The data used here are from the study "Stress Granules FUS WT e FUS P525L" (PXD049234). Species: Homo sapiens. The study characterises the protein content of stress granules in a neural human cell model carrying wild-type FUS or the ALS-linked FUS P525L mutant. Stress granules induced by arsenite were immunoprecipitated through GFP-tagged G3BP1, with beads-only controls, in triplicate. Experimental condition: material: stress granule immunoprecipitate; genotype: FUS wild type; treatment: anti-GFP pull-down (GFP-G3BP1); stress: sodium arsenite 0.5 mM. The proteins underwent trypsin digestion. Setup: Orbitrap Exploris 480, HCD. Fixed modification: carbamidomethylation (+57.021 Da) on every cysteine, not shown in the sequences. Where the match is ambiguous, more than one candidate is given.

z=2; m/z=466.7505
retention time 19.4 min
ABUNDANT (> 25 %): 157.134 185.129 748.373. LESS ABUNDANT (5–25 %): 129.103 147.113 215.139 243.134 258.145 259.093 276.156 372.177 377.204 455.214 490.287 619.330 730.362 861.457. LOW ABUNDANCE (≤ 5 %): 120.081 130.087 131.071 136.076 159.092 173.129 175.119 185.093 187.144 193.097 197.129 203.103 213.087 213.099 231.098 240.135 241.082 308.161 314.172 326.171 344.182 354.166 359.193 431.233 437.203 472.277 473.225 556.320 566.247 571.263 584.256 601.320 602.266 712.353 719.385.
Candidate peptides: {"ALEELTEK": 0.99}
Molecular formula: C40H69N9O16
Monoisotopic mass: 931.4862 Da
Error: +0.2 ppm
Share of listed intensity explained: 88%
Cleavages seen: 7 of 7
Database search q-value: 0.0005
From protein: Centrosomal protein of 128 kDa (CEP128, Q6ZU80)
Protein positions: 199-206
Protein's organism: Homo sapiens
Neutral mass: 931.486 Da
Order taken from the database: none
Assigned peaks:
y1	147.113
y2	276.156
y3	377.204
y4	490.287
y5	619.330
y6	748.373
y7	861.457
y7^2	431.233
b2	185.129
b3	314.172
y1-H2O	129.103
y1-NH3	130.087
y2-H2O	258.145
y3-H2O	359.193
y4-H2O	472.277
y5-H2O	601.320
y6-H2O	730.362
a2	157.134
int(LT-CO)	187.144
int(LT-H2O)	197.129
int(TE-CO)	203.103
int(TE-H2O)	213.087
int(LT)	215.139
int(TE)	231.098
int(EE-H2O)	241.082
int(LE)	243.134
int(EE)	259.093
int(ELT-H2O)	326.171
int(ELT)	344.182
int(LEE-H2O)	354.166
int(LEE)	372.177
int(EELT)	473.225